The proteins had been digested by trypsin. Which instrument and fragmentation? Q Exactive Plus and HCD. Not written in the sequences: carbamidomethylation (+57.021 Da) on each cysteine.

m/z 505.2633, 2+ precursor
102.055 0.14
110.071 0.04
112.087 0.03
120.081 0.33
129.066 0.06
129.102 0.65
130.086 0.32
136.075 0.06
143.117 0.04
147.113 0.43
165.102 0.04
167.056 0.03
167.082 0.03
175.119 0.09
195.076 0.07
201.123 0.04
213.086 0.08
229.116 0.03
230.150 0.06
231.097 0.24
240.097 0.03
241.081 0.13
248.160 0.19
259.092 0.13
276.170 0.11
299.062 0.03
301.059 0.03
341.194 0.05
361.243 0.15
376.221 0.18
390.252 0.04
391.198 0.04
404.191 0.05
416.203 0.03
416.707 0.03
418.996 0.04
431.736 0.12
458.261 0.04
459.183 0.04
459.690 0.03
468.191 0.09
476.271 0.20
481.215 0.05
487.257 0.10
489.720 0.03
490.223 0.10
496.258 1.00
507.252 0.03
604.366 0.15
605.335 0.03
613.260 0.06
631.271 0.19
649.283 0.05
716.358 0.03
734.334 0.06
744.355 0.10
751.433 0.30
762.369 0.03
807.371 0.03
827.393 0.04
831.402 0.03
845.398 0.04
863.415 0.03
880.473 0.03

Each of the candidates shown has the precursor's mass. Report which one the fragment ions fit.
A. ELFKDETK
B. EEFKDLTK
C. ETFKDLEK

EEFKDLTK, listed as B.

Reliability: 99%
Assignments:
496.258 parent-H2O++
129.102 y1-H2O
147.113 y1
120.081 immonium F
130.086 y1-NH3
751.433 y6
231.097 a2
476.271 y4
631.271 b5-H2O
248.160 y2
376.221 y6++
361.243 y3
604.366 y5
102.055 a1
259.092 b2
241.081 b2-H2O
431.736 y7-H2O++
276.170 internal FK
744.355 b6-H2O
230.150 y2-H2O
649.283 b5
201.123 internal DL-CO
458.261 y4-H2O
391.198 internal FKD
845.398 b7-H2O
229.116 internal DL
863.415 b7
762.369 b6
880.473 y7